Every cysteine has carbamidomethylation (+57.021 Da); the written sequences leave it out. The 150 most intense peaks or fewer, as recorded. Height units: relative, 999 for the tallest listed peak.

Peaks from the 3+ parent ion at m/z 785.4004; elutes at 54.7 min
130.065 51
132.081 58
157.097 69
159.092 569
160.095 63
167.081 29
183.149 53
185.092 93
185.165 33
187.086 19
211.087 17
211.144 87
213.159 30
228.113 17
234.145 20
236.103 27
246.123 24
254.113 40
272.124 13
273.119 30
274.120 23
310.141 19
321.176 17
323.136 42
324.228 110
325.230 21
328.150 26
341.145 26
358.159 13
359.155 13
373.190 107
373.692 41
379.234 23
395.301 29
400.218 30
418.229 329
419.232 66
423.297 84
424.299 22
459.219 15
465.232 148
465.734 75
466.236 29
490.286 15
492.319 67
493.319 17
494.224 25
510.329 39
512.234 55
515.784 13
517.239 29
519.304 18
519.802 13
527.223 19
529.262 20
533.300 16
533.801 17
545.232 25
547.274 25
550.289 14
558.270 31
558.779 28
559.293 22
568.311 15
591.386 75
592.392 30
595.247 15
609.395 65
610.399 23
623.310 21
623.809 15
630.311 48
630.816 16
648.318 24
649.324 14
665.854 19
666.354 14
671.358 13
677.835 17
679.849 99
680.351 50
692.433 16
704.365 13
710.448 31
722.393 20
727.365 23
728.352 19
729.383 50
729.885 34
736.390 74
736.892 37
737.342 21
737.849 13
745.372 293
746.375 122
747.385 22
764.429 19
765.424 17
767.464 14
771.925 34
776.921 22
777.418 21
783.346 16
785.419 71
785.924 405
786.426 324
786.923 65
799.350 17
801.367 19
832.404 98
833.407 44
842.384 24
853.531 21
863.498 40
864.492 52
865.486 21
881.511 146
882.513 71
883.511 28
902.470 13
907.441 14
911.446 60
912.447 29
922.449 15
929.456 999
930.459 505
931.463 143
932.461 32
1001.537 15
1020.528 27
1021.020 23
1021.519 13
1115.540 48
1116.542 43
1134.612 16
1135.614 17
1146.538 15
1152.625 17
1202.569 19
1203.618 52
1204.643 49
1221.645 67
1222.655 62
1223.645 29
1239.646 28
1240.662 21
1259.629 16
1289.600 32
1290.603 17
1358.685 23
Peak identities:
int PS-CO	157.10
immonium W	159.09
immonium W isotope	160.10
int PS-H2O	167.08
a2	183.15
int PS	185.09
int LV-CO	185.17
b2	211.14
int LV	213.16
y2	234.15
int SW-CO	246.12
int PSS-H2O	254.11
int PSS	272.12
int TGN	273.12
int SW	274.12
int PTE-H2O	310.14
y3	321.18
b3	324.23
b3 isotope	325.23
int PTE	328.15
int PSSS	359.16
y7++	373.19
y7++ isotope	373.69
a4	395.30
y4-H2O	400.22
y4	418.23
y4 isotope	419.23
b4	423.30
b4 isotope	424.30
y9++	465.23
y9++ isotope	465.73
y9++ 2nd isotope	466.24
b5-H2O	492.32
b5-H2O isotope	493.32
b5	510.33
int PSPTE	512.23
y5-H2O	529.26
int PSSSW	545.23
y5	547.27
y10++	558.27
b6-H2O	591.39
b6-H2O isotope	592.39
b6	609.40
b6 isotope	610.40
y6-H2O	630.31
y6	648.32
y6 isotope	649.32
b7-H2O	692.43
b7	710.45
y7-H2O	727.37
y7-NH3	728.35
y14++	737.34
y14++ isotope	737.85
y7	745.37
y7 isotope	746.38
y7 2nd isotope	747.39
b8	767.46
y8	832.40
y8 isotope	833.41
b9-H2O	863.50
b9	881.51
b9 isotope	882.51
b9 2nd isotope	883.51
y9-H2O	911.45
y9-H2O isotope	912.45
y9	929.46
y9 isotope	930.46
y9 2nd isotope	931.46
y9 3rd isotope	932.46
y10	1115.54
y10 isotope	1116.54
b12-H2O	1134.61
b12-H2O isotope	1135.61
b12	1152.63
y11	1202.57
b13-H2O	1221.65
b13-H2O isotope	1222.66
b13	1239.65
y12	1289.60
y12 isotope	1290.60
Proposed peptides:
  PLLVSVTGNPSSSWPSPTEPSSK (prob. 99%)
Formula: C104H164N26O36
Precursor mass error: -0.3 ppm
Intensity explained: 70%
Observed mass: 2353.179 Da
Order not shown by the fragments: P1-L2, P10-S11, S22-K23

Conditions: Sample from Homo sapiens. Peptides were fragmented with HCD.